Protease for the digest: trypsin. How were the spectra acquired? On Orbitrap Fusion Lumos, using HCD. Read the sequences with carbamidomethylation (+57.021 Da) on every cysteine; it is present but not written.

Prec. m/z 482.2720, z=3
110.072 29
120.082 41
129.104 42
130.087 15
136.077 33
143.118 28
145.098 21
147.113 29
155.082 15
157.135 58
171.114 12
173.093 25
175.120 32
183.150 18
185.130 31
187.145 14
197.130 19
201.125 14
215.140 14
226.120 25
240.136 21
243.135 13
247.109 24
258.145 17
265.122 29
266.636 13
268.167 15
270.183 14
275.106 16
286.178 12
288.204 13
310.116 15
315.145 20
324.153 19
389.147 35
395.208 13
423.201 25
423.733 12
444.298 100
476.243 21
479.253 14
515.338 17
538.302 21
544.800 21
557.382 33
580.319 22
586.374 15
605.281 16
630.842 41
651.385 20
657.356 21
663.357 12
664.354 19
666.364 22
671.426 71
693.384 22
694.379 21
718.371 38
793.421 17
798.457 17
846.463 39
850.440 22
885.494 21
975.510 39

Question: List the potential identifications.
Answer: LATALQ(+0.98)KLEEAEK (99%)

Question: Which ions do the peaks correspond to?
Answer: a2 = 157.135 | y1-18 = 129.104 | y11^2+ = 630.842 | y8 = 975.510 | y7 = 846.463 | y6 = 718.371 | b2 = 185.130 | y1 = 147.113 | y10^2+ = 580.319 | y12^2+ = 666.364 | y12-18^2+ = 657.356 | y4 = 476.243 | y9^2+ = 544.800 | y2-18 = 258.145 | y5 = 605.281 | b3-18 = 268.167 | y1-17 = 130.087 | y8-18^2+ = 479.253 | y7^2+ = 423.733 | b3 = 286.178

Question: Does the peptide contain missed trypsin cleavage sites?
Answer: 1, C-terminal to K7.

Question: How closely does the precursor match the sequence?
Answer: The m/z calculates to 482.2680, so the error is +8.4 ppm.